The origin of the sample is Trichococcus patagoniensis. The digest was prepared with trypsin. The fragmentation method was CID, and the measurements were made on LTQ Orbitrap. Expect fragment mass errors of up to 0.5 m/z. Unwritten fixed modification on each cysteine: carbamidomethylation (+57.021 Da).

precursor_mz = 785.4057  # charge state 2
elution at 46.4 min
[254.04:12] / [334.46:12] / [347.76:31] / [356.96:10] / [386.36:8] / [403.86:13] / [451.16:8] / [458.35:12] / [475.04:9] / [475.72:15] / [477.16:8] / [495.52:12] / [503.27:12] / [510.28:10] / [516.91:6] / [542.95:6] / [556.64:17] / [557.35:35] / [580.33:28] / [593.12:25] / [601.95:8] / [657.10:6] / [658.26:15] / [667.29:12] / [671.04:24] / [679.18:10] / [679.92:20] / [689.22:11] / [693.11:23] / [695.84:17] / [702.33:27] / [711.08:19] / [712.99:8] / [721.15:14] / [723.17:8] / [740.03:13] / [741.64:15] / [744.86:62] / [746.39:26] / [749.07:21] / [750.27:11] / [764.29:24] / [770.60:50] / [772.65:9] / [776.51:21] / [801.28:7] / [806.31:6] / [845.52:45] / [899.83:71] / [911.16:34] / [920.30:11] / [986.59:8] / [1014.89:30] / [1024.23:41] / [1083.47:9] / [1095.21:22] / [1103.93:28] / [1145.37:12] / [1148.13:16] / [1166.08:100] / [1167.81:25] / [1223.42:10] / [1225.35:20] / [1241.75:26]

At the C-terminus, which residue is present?
R, that is, arginine.

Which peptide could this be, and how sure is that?
TYEDALAFIAAGATR (confidence 0.95)

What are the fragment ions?
y4 = 403.86, y5 +A = 475.04, y8 +FIA = 806.31, y10(2+) +LA = 495.52, b6 = 693.11, b7 +A = 764.29, b8 +F = 911.16, b9 +I = 1024.23, b10 +A = 1095.21, b11 +A = 1166.08, b12 +G = 1223.42

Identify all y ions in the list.
y4, y5, y8 and y10.